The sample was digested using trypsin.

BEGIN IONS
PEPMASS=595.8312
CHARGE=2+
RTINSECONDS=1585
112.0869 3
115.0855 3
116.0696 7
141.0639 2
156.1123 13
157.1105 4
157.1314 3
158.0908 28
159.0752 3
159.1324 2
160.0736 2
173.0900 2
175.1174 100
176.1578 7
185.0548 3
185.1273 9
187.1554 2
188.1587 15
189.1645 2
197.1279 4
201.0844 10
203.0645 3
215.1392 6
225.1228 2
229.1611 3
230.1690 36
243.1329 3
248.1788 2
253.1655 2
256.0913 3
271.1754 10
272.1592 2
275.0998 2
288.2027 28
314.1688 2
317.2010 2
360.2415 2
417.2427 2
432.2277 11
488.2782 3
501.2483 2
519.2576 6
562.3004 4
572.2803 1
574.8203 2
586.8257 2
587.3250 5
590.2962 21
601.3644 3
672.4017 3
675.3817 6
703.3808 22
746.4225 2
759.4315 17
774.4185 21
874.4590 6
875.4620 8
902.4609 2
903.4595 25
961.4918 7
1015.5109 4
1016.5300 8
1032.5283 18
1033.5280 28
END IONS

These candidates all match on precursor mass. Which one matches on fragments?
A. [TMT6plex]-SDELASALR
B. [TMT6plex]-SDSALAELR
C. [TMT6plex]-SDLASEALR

Result: B, [TMT6plex]-SDSALAELR.

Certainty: firm, 99%
What each peak is: 175.1174 (y(1)+), 230.1690 (tag ion), 288.2027 (y(2)+), 158.0908 (y(1)-NH3+), 903.4595 (b(7)+), 703.3808 (b(5)+), 774.4185 (b(6)+), 590.2962 (b(4)+), 759.4315 (y(7)+), 432.2277 (b(2)+), 271.1754 (y(2)-NH3+), 201.0844 (int(AE)), 185.1273 (int(AL)), 875.4620 (a(7)+), 1016.5300 (b(8)+), 874.4590 (y(8)+), 519.2576 (b(3)+), 215.1392 (int(EL-CO)), 675.3817 (a(5)+), 562.3004 (a(4)+), 157.1314 (int(AL-CO)), 185.0548 (int(DS-H2O)), 601.3644 (y(5)+), 488.2782 (y(4)+), 203.0645 (int(DS)), 243.1329 (int(EL)), 159.0752 (int(SA)), 672.4017 (y(6)+), 112.0869 (Imm-R-NH3), 746.4225 (a(6)+), 317.2010 (b(1)+), 272.1592 (int(SAL)), 314.1688 (int(LAE)), 173.0900 (int(AE-CO)), 586.8257 (precursor-H2O++), 225.1228 (int(EL-H2O)), 501.2483 (b(3)-H2O+), 141.0639 (int(SA-H2O)), 417.2427 (y(3)+), 572.2803 (b(4)-H2O+)